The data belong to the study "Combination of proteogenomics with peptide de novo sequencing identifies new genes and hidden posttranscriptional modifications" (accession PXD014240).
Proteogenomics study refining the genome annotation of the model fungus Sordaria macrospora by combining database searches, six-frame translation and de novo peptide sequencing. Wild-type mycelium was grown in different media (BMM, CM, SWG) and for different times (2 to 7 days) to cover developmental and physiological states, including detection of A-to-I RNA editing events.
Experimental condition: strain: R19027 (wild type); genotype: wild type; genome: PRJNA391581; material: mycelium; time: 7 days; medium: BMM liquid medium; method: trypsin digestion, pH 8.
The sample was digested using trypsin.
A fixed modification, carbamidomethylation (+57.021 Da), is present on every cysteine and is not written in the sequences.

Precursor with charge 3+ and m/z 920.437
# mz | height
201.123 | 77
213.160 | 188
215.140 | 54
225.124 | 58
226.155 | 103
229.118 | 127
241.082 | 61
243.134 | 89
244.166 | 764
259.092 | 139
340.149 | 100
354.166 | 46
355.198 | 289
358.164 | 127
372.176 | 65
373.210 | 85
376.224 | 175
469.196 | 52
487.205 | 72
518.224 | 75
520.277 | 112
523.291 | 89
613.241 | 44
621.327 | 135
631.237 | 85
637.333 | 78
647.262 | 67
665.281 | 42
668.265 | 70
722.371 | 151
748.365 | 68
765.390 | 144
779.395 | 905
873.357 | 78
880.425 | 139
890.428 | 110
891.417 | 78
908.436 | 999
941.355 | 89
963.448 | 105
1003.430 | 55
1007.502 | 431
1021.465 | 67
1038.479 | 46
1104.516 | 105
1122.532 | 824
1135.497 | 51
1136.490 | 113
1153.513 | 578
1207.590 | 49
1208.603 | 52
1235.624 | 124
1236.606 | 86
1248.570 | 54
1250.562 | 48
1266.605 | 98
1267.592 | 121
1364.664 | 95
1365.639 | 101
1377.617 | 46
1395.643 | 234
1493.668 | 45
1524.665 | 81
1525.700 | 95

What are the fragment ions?
y2 +PK 244.166
y3 +E 373.210
y4 +F 520.277
y5 +T 621.327
y6 +T 722.371
y7 +G 779.395
y8 +E 908.436
y9 +V 1007.502
y10 +D 1122.532
y11 +L 1235.624
y12 +E 1364.664
b2 +IV 213.160
b3 +Y 376.224
b4 +F 523.291
b5 +N 637.333
b6 +Q 765.390
b7 +D 880.425
b9 +GT 1038.479
b10 +D 1153.513
b11 +L 1266.605
b12 +E 1395.643
b13 +E 1524.665
y2-18 226.155
y3-18 355.198
y8-18 890.428
y8-17 891.417
y10-18 1104.516
b6-17 748.365
b9-17 1021.465
b10-18 1135.497
b10-17 1136.490
b12-18 1377.617
int. DL-28 201.123
int. LE-28 215.140
int. LE-18 225.124
int. DL 229.118
int. EE-18 241.082
int. LE 243.134
int. EE 259.092
int. DLE-18 340.149
int. LEE-18 354.166
int. DLE 358.164
int. LEE 372.176
int. DLEE 487.205

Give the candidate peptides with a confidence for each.
IVYFNQDGTDLEELDVEGTTFEPK
ID confidence: 99%